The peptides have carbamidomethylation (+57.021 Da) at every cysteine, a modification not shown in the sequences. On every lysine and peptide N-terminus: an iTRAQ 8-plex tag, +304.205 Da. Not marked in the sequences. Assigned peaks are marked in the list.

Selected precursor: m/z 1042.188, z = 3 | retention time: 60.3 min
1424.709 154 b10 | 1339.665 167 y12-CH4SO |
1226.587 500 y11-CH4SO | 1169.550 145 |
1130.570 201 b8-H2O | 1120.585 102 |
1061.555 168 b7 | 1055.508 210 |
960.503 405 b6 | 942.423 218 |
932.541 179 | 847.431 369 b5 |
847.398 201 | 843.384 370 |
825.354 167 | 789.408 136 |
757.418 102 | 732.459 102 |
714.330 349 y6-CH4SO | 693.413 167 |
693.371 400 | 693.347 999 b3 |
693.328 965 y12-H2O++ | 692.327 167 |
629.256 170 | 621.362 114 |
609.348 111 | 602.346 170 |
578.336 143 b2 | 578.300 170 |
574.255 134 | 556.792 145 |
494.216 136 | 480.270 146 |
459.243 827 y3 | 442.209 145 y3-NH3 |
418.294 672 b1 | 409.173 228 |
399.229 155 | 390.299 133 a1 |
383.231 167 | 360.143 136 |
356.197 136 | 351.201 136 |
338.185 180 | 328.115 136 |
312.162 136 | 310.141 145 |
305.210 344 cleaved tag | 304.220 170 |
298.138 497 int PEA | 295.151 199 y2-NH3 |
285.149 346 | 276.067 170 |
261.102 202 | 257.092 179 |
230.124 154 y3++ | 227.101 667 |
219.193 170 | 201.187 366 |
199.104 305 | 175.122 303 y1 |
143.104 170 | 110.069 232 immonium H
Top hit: ICDPGLTSFEPEALGNLVEGM[Oxidation]DFHR (high)
Formula: C129[13C]7H210N35[15N]O44S2; Monoisotopic mass: 3123.4948 Da; Bonds covered: 9 of 24; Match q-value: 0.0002; From protein: Calcium/calmodulin-dependent protein kinase type II subunit beta (Camk2b, P08413); Protein positions: 436-460; Species: Rattus norvegicus; Observed mass: 3123.542 Da

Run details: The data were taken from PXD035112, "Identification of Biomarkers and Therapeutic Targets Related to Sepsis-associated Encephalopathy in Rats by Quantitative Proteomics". The material is from Rattus norvegicus. The study looks for brain proteins altered in sepsis-associated encephalopathy in a rat model. Rats got cecal ligation and puncture (CLP) or sham surgery, whole brains were taken 24 h later, and pooled brain lysates from both groups were compared by isobaric-labelled quantitative proteomics. Whole brains (3 pooled per tube) lysed in SDS buffer, reduced, alkylated, trypsin digested, iTRAQ 8-plex labelled, high-pH reversed-phase fractionated into 12 fractions, nano-LC C18 with data-dependent acquisition on a TripleTOF 5600. Experimental condition: strain: Sprague-Dawley; material: whole brain tissue; time: 24 h after surgery; mixed groups: cecal ligation and puncture sepsis and sham surgery. Digested with trypsin. These spectra were measured on TripleTOF 5600.